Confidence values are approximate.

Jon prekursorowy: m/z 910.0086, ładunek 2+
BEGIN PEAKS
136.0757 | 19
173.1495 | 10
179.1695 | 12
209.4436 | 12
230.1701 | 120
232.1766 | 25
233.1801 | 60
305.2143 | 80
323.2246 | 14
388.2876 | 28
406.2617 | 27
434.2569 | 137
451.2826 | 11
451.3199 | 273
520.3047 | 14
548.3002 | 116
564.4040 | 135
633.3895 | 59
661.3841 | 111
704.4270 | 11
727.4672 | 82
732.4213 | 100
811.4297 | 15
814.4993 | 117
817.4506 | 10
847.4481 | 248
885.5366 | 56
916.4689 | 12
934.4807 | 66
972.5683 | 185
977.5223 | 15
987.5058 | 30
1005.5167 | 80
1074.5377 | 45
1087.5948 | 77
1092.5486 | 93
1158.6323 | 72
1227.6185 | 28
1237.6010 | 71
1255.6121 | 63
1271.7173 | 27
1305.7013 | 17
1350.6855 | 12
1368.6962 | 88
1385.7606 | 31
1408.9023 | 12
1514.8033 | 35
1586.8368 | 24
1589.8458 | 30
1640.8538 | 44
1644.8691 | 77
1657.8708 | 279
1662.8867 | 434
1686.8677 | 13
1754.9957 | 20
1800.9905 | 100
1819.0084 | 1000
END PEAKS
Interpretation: [+304.2071]-ENLADSASYLK[+304.2071]
P(correct): 99%
Chemical formula: C68[13C]14H133N15[15N]4O26; Mass error: +0.3 ppm; Intensity explained: 72%; Cleavages seen: 10 of 10; Measured neutral mass: 1818.003 Da
Peak identities:
* 451.3199 = y1
* 564.4040 = y2
* 727.4672 = y3
* 814.4993 = y4
* 885.5366 = y5
* 972.5683 = y6
* 1087.5948 = y7
* 1158.6323 = y8
* 1271.7173 = y9
* 1385.7606 = y10
* 434.2569 = b1
* 548.3002 = b2
* 661.3841 = b3
* 732.4213 = b4
* 847.4481 = b5
* 934.4807 = b6
* 1005.5167 = b7
* 1092.5486 = b8
* 1255.6121 = b9
* 1368.6962 = b10
* 916.4689 = b6-18
* 987.5058 = b7-18
* 1074.5377 = b8-18
* 1237.6010 = b9-18
* 1350.6855 = b10-18
* 406.2617 = a1
* 520.3047 = a2
* 633.3895 = a3
* 704.4270 = a4
* 977.5223 = a7
* 1227.6185 = a9
* 1819.0084 = p
* 136.0757 = Imm-Y
* 305.2143 = cleaved tag

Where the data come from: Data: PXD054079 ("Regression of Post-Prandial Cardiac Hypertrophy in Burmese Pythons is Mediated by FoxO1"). The sample derives from Python bivittatus. Conditions of this sample: material: heart ventricle tissue; mixed: pooled feeding timepoints (TMT multiplex). Protein digestion was performed with trypsin. Instrument for these spectra: Q Exactive HF-X. Processing: isotope clusters collapsed and converted to charge 1; other peaks left as measured.